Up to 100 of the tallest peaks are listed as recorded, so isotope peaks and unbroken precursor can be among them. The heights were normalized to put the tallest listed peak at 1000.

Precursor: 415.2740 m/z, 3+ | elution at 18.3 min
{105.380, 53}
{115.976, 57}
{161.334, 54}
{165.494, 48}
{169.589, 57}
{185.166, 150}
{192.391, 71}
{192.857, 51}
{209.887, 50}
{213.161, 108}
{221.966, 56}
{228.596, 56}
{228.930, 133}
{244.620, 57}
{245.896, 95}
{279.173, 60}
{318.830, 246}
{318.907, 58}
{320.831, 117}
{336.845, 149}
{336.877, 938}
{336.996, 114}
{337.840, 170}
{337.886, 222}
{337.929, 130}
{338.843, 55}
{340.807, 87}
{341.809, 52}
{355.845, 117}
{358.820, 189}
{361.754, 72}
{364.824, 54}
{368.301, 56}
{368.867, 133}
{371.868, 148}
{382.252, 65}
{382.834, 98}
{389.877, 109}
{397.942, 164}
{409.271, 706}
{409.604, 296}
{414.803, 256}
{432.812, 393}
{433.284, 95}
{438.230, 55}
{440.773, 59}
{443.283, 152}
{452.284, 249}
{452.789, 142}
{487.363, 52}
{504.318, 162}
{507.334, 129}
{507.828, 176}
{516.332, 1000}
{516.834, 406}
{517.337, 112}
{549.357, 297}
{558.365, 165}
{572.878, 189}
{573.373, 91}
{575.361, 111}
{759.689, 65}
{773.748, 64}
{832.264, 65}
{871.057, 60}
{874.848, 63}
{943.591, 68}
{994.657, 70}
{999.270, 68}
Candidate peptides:
* VLKVTKAAGTKK [0.98]
Molecular formula: C56H106N16O15 | Theoretical neutral mass: 1242.8024 Da | Precursor mass error: -1.8 ppm | Cleavages seen: 7 of 11 | Source protein: Small ribosomal subunit protein uS17 (RPS11, P62280) | Measured neutral mass: 1242.800 Da
Assigned peaks: a2 = 185.17 | b2 = 213.16 | y6-H2O 2+ = 279.17 | b7-H2O 2+ = 361.75 | y11 3+ = 382.25 | parent-H2O 3+ = 409.27 | parent-H2O 3+ isotope = 409.60 | y4 = 433.28 | y9-H2O 2+ = 443.28 | y9 2+ = 452.28 | y9 2+ isotope = 452.79 | y5 = 504.32 | y10-H2O 2+ = 507.33 | y10-NH3 2+ = 507.83 | y10 2+ = 516.33 | y10 2+ isotope = 516.83 | y10 2+ 2nd isotope = 517.34 | b11 2+ = 549.36 | y11 2+ = 572.88 | y6 = 575.36

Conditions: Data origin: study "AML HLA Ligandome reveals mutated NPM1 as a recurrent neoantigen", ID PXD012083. Species of origin: Homo sapiens. Experimental condition: material: peripheral blood mononuclear cells; clinical group: acute myeloid leukemia; extract: HLA-bound peptides (immunoprecipitation). Protease treatment was omitted before the peptides were measured. The technique used to fragment the peptides was CID.